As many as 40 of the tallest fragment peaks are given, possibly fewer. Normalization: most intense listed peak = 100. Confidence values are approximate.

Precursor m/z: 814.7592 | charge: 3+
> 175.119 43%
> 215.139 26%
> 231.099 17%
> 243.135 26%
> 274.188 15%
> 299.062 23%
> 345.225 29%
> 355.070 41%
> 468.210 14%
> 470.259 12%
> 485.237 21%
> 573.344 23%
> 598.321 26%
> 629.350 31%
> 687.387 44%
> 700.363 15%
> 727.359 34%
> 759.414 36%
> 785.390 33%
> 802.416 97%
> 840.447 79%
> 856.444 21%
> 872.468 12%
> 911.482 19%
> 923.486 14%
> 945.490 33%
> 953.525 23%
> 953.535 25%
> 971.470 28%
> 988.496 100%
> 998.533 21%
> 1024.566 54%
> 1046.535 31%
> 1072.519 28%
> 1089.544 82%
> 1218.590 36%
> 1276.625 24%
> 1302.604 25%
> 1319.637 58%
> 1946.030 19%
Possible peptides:
- IEQNLELLAVTETWDNGK(+43.01)AVR, probability 90%
PTMs: carbamylation on K18
Share of listed intensity explained: 73%
Cleavages seen: 17 of 20
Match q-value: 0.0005
Fragment ions:
> 175.119 43% (y1)
> 215.139 26% (a2)
> 231.099 17% (internal TE)
> 243.135 26% (b2)
> 274.188 15% (y2)
> 299.062 23% (unknown)
> 345.225 29% (y3)
> 355.070 41% (unknown)
> 468.210 14% (b4-NH3)
> 470.259 12% (internal NLEL)
> 485.237 21% (b4)
> 573.344 23% (y5)
> 598.321 26% (b5)
> 629.350 31% (unknown)
> 687.387 44% (y6)
> 700.363 15% (unknown)
> 727.359 34% (b6)
> 759.414 36% (unknown)
> 785.390 33% (y7-NH3)
> 802.416 97% (y7)
> 840.447 79% (b7)
> 856.444 21% (unknown)
> 872.468 12% (unknown)
> 911.482 19% (unknown)
> 923.486 14% (unknown)
> 945.490 33% (unknown)
> 953.525 23% (unknown)
> 953.535 25% (b8)
> 971.470 28% (y8-NH3)
> 988.496 100% (y8)
> 998.533 21% (unknown)
> 1024.566 54% (b9)
> 1046.535 31% (unknown)
> 1072.519 28% (y9-NH3)
> 1089.544 82% (y9)
> 1218.590 36% (y10)
> 1276.625 24% (unknown)
> 1302.604 25% (y11-NH3)
> 1319.637 58% (y11)
> 1946.030 19% (unknown)

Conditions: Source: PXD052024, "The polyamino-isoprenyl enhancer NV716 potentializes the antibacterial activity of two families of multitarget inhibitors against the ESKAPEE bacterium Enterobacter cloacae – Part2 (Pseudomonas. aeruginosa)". Sample species: Pseudomonas aeruginosa BWHPSA046. The digesting enzyme was trypsin. MS/MS acquired on Q Exactive Plus. Where isotope peaks gave a fragment's charge, it was converted to its singly charged m/z.